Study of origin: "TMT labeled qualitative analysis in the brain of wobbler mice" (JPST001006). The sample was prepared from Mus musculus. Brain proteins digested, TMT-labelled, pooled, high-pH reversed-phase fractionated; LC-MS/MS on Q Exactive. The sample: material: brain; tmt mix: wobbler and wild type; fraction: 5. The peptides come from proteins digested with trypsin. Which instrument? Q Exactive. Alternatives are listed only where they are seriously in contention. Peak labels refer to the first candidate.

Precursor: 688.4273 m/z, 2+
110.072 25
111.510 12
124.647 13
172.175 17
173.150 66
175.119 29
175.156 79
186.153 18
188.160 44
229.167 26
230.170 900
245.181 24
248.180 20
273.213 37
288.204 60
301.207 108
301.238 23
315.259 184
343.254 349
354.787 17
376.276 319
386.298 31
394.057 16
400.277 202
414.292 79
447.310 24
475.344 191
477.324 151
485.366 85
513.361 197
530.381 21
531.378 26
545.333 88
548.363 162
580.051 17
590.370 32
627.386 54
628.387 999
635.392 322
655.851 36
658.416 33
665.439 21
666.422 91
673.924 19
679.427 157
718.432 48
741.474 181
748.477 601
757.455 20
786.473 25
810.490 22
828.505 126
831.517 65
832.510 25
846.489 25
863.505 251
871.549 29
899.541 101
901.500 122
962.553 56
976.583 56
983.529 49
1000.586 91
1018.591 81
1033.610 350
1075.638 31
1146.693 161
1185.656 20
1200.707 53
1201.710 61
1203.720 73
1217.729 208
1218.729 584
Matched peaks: 376.276 is y1 | 477.324 is y2 | 548.363 is y3 | 635.392 is y4 | 748.477 is y5 | 863.505 is y6 | 976.583 is y7 | 1033.610 is y8 | 343.254 is b1 | 400.277 is b2 | 513.361 is b3 | 628.387 is b4 | 741.474 is b5 | 828.505 is b6 | 899.541 is b7 | 1000.586 is b8 | 810.490 is b6-H2O | 315.259 is a1 | 485.366 is a3 | 871.549 is a7 | 679.427 is prec-H2O++ | 230.170 is cleaved tag
Best hit: [TMT6plex]-LGLDISATK[TMT6plex], probability 99%
Modifications: a TMT 6/10/11-plex tag on the N-terminus and a TMT 6/10/11-plex tag on K9
Molecular formula: C56[13C]8H112N12[15N]2O18
Error: -6.4 ppm
Bond coverage: 8 of 8
Source protein: Phenylalanine--tRNA ligase beta subunit (Farsb, Q9WUA2)
Location: 427-435
Organism: Mus musculus
Measured neutral mass: 1374.840 Da
Stretches of unproven order: none